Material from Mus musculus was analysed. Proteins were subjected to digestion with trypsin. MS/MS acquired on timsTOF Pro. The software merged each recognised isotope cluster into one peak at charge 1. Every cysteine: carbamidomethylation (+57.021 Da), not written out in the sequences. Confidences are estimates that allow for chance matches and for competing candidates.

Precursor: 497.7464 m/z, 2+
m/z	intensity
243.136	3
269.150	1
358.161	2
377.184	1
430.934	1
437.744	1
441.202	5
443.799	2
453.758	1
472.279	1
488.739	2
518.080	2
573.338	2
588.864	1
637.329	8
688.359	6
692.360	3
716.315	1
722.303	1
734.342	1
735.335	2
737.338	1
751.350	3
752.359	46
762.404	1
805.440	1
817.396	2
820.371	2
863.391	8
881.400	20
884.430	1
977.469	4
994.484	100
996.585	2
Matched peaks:
| m/z | ion |
|---|---|
| 637.329 | y4 |
| 752.359 | y5 |
| 881.400 | y6 |
| 441.202 | y6²⁺ |
| 243.136 | b2 |
| 358.161 | b3 |
| 820.371 | b6 |
| 573.338 | y4-CH4SO |
| 688.359 | y5-CH4SO |
| 734.342 | y5-H2O |
| 735.335 | y5-NH3 |
| 817.396 | y6-CH4SO |
| 863.391 | y6-H2O |
| 488.739 | prec-H2O²⁺ |
| 994.484 | prec |
Candidate: LEDTM[+15.9949]K[+86.0368]R
Match confidence: probable, 90%
Monoisotopic mass: 993.4801 Da | Mass error: -1.9 ppm | Explained intensity: 87% | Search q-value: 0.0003 | From protein: Carnitine O-palmitoyltransferase 2, mitochondrial (Cpt2, P52825) | Taxon: Mus musculus | Measured neutral mass: 993.478 Da | Order not shown by the fragments: T4-K6